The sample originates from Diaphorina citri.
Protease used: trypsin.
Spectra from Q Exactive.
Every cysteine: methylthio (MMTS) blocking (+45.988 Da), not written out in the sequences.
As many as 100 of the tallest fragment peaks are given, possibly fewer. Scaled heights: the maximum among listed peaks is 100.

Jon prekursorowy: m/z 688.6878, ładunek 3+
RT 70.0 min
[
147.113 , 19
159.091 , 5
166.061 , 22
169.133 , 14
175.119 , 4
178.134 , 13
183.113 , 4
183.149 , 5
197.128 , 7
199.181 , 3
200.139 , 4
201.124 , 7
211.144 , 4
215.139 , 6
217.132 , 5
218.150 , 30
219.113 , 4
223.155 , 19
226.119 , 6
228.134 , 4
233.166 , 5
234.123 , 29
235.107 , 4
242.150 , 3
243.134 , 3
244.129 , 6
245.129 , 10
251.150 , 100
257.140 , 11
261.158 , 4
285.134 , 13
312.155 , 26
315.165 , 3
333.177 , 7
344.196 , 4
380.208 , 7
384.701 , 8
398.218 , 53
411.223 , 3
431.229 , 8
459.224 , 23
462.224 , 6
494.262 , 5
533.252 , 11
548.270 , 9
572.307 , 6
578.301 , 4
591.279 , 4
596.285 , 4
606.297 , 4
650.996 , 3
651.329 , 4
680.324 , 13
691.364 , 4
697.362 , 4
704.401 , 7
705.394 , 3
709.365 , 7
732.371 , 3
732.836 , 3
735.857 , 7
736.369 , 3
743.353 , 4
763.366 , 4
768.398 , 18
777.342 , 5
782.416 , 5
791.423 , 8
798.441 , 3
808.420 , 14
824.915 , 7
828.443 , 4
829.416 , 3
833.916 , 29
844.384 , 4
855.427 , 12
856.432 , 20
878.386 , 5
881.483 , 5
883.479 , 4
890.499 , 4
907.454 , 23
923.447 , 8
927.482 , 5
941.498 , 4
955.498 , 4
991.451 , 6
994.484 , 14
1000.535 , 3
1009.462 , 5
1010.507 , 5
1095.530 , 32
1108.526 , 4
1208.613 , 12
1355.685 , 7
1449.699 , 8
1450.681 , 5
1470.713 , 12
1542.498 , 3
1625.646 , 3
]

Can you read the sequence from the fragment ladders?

A precursor at m/z 688.6878 with charge 3+ means a neutral mass of 2063.042 Da.

y series, reading in from the C-terminus, initial value water plus a proton (19.018):
y1 147.113: +128.095 = K
y2 218.150: +71.037 = A
y3 333.177: +115.027 = D
y4 462.224: +129.047 = E
y5 533.252: +71.028 = A
y6 680.324: +147.072 = F
y7 808.420: +128.096 = K
y8 923.447: +115.027 = D
y9 994.484: +71.037 = A
y10 1095.530: +101.046 = T
y11 1208.613: +113.083 = L/I
y12 1355.685: +147.072 = F
y13 1470.713: +115.028 = D
How far from the last y ion to MH+? 593.34 = an unassigned stretch

The b ladder begins at 1.007 (a proton) and is read from the N-terminus:
b2 251.150: +250.143 = a gap that may be H + L/I (this step gives no order)
b3 398.218: +147.068 = F
b ion 709.365: +311.147 = an unassigned stretch
b ion 856.432: +147.067 = F

Given the precursor mass, the b ion at 398.218 and the y ion at 1470.713 break bonds that are 196.13 apart: a gap that may be P + V (this step gives no order)

What the steps support is {250.143}F{196.13}DFLTADKFAEDAK; they leave the rest open. Mass does not tell L from I, so L stands for either.

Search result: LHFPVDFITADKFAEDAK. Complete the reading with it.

LH weighs 250.143, for the gap of 250.143.
PV weighs 196.121, for the gap of 196.13.
The whole peptide comes to 2063.036 Da, against 2063.042 measured.

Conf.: 99%
Peaks accounted for: {"251.150": "b2", "398.218": "b3", "1095.530": "y10", "218.150": "y2", "833.916": "y15++", "312.155": "int(PVD)", "907.454": "y16++", "459.224": "int(FPVD)", "856.432": "b7", "223.155": "a2", "147.113": "y1", "994.484": "y9", "169.133": "int(PV-CO)", "808.420": "y7", "680.324": "y6", "285.134": "int(HF)", "1470.713": "y13", "1208.613": "y11", "257.140": "int(HF-CO)", "533.252": "y5", "245.129": "int(FP)", "548.270": "y10++", "923.447": "y8", "197.128": "int(PV)", "1355.685": "y12", "380.208": "b3-H2O", "709.365": "b6", "201.124": "y2-NH3", "333.177": "y3", "735.857": "y13++", "824.915": "y15-H2O++", "244.129": "int(DK)", "215.139": "int(IT)", "572.307": "int(PVDFI)", "462.224": "y4", "217.132": "int(FP-CO)", "233.166": "int(FI-CO)", "344.196": "int(FPV)", "200.139": "y2-H2O", "219.113": "int(FA)", "261.158": "int(FI)", "828.443": "a7", "315.165": "y3-H2O"}